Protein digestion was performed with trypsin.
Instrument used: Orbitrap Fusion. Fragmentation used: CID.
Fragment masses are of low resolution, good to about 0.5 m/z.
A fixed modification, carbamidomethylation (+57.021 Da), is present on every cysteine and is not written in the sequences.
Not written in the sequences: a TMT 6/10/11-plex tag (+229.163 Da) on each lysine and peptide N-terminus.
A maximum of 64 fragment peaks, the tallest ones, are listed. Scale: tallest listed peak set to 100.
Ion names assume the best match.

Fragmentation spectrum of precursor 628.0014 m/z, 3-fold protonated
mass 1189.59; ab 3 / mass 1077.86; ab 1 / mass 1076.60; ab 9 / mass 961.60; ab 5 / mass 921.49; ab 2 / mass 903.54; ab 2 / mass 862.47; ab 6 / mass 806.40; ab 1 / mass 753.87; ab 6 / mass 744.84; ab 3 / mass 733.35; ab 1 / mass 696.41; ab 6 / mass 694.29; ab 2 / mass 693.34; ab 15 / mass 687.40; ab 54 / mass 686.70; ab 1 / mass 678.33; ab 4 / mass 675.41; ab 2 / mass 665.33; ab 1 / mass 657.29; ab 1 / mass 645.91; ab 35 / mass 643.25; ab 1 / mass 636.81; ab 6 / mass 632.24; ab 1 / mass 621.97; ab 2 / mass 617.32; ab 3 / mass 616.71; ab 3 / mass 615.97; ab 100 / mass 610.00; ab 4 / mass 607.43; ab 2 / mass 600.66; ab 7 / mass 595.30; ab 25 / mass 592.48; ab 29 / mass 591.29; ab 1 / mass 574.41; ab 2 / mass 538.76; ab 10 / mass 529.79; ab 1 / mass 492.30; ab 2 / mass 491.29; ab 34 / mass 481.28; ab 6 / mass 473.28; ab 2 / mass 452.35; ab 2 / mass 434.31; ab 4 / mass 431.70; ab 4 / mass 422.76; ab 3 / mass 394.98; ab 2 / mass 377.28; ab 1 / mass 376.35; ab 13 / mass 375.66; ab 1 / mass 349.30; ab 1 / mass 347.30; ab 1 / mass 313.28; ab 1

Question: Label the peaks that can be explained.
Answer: y_1 376.35 | y_1 13C 377.28 | b_6-18^2 422.76 | b_6^2 431.70 | b_2 434.31 | y_6-18^2 452.35 | b_7^2 481.28 | y_2 491.29 | y_2 13C 492.30 | b_8^2 538.76 | y_3 592.48 | b_9^2 595.30 | b_10-18^2 636.81 | b_10^2 645.91 | b_11-18^2 687.40 | y_4 693.34 | y_4 13C 694.29 | b_11^2 696.41 | b_12-18^2 744.84 | b_12^2 753.87 | b_6 862.47 | y_6-18 903.54 | b_7 961.60 | b_8 1076.60 | b_9 1189.59

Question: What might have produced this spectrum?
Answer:
- GM[Oxidation]PTTEVDLTTDK: 0.99